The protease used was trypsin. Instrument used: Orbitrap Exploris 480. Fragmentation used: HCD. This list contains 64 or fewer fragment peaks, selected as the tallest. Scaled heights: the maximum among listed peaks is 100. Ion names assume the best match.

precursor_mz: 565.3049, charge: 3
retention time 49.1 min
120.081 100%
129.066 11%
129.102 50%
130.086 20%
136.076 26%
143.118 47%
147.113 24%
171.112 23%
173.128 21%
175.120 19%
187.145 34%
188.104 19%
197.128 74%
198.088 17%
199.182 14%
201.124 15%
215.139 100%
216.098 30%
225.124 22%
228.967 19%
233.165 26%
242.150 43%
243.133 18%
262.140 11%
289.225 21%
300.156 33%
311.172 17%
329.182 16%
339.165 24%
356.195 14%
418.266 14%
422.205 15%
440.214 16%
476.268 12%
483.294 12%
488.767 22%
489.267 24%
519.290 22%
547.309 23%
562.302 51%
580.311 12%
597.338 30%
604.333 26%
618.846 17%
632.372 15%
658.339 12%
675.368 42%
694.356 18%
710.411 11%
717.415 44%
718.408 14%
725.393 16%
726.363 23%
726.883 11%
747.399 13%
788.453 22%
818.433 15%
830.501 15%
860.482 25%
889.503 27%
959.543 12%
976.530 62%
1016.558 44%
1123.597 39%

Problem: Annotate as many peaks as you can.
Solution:
  147.113 y1 +K
  289.225 y2 +K[Methyl]
  418.266 y3 +E
  547.309 y4 +E
  675.368 y5 +Q
  788.453 y6 +L
  889.503 y7 +T
  976.530 y8 +S
  488.767 y8 2+
  1123.597 y9 +F
  562.302 y9 2+
  618.846 y10 2+ +L
  243.133 b2 +EL
  129.102 y1-H2O
  130.086 y1-NH3
  201.124 y3-NH3 2+
  658.339 y5-NH3
  225.124 b2-H2O
  339.165 b3-H2O
  440.214 b4-H2O
  215.139 a2
  329.182 a3
  188.104 internal NT-CO
  198.088 internal NT-H2O
  216.098 internal NT
  242.150 internal LQ
  120.081 imm F
  489.267 y8 2+ iso1

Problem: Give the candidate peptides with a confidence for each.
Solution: ELNTLFSTLQEEK[Methyl]K
ID confidence: probable, 90%

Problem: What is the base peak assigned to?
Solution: m/z 120.081 is identified as imm F, representing the immonium ion of phenylalanine.

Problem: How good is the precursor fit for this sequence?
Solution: The error is -0.3 ppm, given a calculated m/z of 565.3051.

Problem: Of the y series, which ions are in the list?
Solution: y1, y2, y3, y4, y5, y6, y7, y8, y9 and y10.

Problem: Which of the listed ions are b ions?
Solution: b2.